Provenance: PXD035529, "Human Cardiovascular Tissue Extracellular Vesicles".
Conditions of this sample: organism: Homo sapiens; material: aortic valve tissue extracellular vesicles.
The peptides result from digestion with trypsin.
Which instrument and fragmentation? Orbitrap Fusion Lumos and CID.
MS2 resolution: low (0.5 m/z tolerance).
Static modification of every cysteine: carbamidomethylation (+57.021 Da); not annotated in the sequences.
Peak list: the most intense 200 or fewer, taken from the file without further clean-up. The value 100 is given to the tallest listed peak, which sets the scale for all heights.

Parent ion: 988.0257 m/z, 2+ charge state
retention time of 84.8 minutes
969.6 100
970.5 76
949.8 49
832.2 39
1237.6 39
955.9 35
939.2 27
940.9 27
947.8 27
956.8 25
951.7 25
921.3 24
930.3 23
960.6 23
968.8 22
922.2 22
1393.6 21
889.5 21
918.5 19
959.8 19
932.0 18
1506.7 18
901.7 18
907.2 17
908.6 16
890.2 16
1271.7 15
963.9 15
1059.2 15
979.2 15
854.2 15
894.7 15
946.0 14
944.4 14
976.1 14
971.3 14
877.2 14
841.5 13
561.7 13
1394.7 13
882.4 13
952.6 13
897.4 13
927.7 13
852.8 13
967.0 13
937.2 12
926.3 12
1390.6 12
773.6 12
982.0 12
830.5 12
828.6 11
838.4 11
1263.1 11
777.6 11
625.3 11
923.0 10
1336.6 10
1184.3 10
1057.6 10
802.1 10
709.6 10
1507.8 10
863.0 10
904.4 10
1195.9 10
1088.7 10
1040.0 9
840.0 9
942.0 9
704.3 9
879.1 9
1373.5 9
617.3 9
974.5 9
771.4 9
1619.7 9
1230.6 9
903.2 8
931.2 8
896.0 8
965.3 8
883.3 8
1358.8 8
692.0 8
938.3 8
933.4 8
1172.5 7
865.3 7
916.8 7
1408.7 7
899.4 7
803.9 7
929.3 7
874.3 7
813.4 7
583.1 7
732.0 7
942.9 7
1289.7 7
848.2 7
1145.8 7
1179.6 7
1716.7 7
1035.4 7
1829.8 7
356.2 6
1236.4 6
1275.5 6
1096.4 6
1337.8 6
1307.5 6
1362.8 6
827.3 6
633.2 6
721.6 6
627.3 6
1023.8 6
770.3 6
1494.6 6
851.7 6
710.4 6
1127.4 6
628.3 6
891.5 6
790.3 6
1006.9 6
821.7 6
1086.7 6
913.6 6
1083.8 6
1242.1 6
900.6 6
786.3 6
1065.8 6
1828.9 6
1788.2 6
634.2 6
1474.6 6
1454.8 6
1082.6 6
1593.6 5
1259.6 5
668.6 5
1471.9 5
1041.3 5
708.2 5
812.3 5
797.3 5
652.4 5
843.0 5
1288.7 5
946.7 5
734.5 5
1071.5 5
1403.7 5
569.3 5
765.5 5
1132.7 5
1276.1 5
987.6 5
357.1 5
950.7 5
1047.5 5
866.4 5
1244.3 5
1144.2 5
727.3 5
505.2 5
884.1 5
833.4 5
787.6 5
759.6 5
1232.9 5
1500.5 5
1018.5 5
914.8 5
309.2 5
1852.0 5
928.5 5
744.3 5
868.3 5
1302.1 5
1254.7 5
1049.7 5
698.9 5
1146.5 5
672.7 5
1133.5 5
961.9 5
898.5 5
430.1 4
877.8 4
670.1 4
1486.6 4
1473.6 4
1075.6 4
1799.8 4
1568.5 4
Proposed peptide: NQLILGVM[Dioxidation]GVDVSLEDIK
Assignment confidence: weak, 40%
Other contenders: anything else [weak, 60%]
Labelled peaks: 1237.6 y11, 1393.6 y13, 918.5 y8, 1506.7 y14, 901.7 b8, 1271.7 b12, 979.2 p-H2O(2+), 1394.7 y13+i, 1336.6 y12, 1057.6 b10, 1507.8 y14+i, 704.3 y6, 617.3 y5, 1619.7 y15, 1358.8 b13, 1172.5 b11, 1829.8 b17+i, 356.2 b3, 1337.8 y12+i, 1828.9 b17, 1454.8 b14-NH3, 1471.9 b14, 1254.7 b12-NH3